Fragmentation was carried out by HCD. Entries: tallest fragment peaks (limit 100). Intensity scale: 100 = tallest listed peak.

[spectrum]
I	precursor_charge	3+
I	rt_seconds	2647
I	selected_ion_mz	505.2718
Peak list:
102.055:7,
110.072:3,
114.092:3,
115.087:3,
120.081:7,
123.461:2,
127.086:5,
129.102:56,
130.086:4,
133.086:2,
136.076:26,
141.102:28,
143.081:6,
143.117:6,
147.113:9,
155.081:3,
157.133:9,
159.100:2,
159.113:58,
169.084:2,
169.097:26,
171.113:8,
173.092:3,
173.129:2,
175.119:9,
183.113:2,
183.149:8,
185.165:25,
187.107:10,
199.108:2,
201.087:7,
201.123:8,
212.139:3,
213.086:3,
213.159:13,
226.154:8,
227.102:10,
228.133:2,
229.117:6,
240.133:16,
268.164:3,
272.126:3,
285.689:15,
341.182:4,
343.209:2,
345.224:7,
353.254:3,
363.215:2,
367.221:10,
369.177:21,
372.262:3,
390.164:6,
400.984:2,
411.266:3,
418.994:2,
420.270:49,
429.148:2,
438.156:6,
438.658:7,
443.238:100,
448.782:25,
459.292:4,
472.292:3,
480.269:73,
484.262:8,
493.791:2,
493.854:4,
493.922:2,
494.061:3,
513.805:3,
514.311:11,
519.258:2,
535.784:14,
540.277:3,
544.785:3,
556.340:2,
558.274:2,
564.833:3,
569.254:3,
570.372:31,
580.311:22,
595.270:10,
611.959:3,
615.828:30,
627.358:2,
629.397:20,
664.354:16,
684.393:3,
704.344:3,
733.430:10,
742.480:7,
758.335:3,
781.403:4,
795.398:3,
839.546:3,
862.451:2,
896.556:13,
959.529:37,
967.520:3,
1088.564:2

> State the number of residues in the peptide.
14 residues in total.

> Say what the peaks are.
| m/z | ion |
|---|---|
| 175.119 | y1 |
| 345.224 | y3 |
| 570.372 | y5 |
| 285.689 | y5²⁺ |
| 733.430 | y6 |
| 367.221 | y6²⁺ |
| 959.529 | y8 |
| 480.269 | y8²⁺ |
| 1088.564 | y9 |
| 544.785 | y9²⁺ |
| 580.311 | y10²⁺ |
| 615.828 | y11²⁺ |
| 664.354 | y12²⁺ |
| 443.238 | y12³⁺ |
| 187.107 | b2 |
| 535.784 | y9-H2O²⁺ |
| 169.097 | b2-H2O |
| 159.113 | a2 |
| 240.133 | int. PAA |
| 268.164 | int. VPA |
| 369.177 | int. PAAE |
| 390.164 | int. PEY |
| 595.270 | int. PAAEPE |
| 102.055 | Imm-E |
| 136.076 | Imm-Y |

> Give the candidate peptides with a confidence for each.
SVPAAEPEYPKGIR (99%)